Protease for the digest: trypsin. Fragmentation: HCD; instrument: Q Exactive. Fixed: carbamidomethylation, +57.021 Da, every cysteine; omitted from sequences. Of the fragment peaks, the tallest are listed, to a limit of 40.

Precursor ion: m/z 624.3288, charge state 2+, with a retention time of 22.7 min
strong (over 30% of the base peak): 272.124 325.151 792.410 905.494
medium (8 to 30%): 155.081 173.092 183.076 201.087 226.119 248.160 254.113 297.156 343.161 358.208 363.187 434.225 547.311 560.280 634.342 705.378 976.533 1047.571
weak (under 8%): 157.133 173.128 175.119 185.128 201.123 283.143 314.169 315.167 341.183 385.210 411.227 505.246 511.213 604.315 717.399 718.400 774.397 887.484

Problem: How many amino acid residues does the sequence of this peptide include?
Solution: 13 residues long.

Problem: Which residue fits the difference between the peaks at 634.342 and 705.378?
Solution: Difference 71.036, in line with alanine (A) (residue mass 71.037).

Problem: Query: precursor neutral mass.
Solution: The m/z less the proton mass (1.00728), all multiplied by 2, is 1246.643 Da.

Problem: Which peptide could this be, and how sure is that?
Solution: EAAALSASIADTK
Confidence: confident

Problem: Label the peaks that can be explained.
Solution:
- 157.133: internal AL-CO
- 173.092: a2
- 173.128: internal LS-CO
- 183.076: b2-H2O
- 185.128: internal AL
- 201.087: b2
- 201.123: internal LS
- 248.160: y2
- 254.113: b3-H2O
- 272.124: b3
- 315.167: a4
- 325.151: b4-H2O
- 343.161: b4
- 363.187: y3
- 434.225: y4
- 547.311: y5
- 634.342: y6
- 705.378: y7
- 774.397: y8-H2O
- 792.410: y8
- 887.484: y9-H2O
- 905.494: y9
- 976.533: y10
- 1047.571: y11

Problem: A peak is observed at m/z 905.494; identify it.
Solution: m/z 905.494 corresponds to y9, i.e. the last 9 residues (LSASIADTK), charge 1+.

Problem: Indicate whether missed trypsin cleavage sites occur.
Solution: No missed cleavages.

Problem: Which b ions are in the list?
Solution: b2, b3 and b4.

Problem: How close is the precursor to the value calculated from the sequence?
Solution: Computed m/z 624.3275, giving +2.0 ppm error.